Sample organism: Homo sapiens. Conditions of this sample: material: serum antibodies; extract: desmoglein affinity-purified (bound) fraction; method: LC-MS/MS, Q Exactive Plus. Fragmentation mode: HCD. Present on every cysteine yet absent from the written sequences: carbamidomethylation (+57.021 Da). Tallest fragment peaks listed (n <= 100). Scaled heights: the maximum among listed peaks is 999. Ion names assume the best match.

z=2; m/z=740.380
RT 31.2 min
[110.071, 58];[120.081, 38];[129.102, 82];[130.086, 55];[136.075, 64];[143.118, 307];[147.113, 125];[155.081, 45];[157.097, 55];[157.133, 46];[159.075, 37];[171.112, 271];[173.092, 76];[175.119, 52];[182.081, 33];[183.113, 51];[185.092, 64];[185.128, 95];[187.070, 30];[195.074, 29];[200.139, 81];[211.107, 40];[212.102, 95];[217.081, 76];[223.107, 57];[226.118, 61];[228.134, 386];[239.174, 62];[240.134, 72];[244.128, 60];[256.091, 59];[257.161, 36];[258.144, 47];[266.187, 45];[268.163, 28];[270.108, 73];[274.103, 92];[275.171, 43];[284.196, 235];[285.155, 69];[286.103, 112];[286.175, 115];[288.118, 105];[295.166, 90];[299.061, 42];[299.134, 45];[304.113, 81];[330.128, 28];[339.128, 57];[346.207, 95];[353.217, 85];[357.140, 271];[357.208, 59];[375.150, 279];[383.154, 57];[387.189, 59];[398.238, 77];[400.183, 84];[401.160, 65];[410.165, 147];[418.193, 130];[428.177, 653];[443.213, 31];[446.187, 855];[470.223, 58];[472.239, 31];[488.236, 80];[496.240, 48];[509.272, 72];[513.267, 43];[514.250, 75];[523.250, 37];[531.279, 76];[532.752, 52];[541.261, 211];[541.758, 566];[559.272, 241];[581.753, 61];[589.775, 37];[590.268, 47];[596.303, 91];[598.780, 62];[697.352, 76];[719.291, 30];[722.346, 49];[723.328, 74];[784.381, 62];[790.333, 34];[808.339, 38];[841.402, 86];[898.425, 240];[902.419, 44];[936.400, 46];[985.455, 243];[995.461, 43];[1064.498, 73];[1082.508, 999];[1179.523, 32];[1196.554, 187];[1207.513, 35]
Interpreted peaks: 147.11 (y1 +K), 275.17 (y2 +Q), 346.21 (y3 +A), 509.27 (y4 +Y), 596.30 (y5 +S), 697.35 (y6 +T), 784.38 (y7 +S), 841.40 (y8 +G), 898.43 (y9 +G), 985.46 (y10 +S), 1082.51 (y11 +P), 541.76 (y11++), 1196.55 (y12 +N), 598.78 (y12++), 171.11 (b2 +GI), 284.20 (b3 +I), 398.24 (b4 +N), 129.10 (y1-H2O), 130.09 (y1-NH3), 257.16 (y2-H2O), 258.14 (y2-NH3), 1064.50 (y11-H2O), 532.75 (y11-H2O++), 1179.52 (y12-NH3), 589.78 (y12-H2O++), 590.27 (y12-NH3++), 266.19 (b3-H2O), 143.12 (a2), 299.13 (int. NPS), 136.08 (imm. Y)
Best candidate: GIINPSGGSTSYAQK (0.90)
Mods: none; Formula: C63H102N18O23; Monoisotopic mass: 1478.7365 Da; Share of listed intensity explained: 40%; Protein match: Immunoglobulin heavy variable 1-46 (IGHV1-46, P01743); Organism: Homo sapiens; Precursor neutral mass: 1478.745 Da; Order taken from the database: G1-I2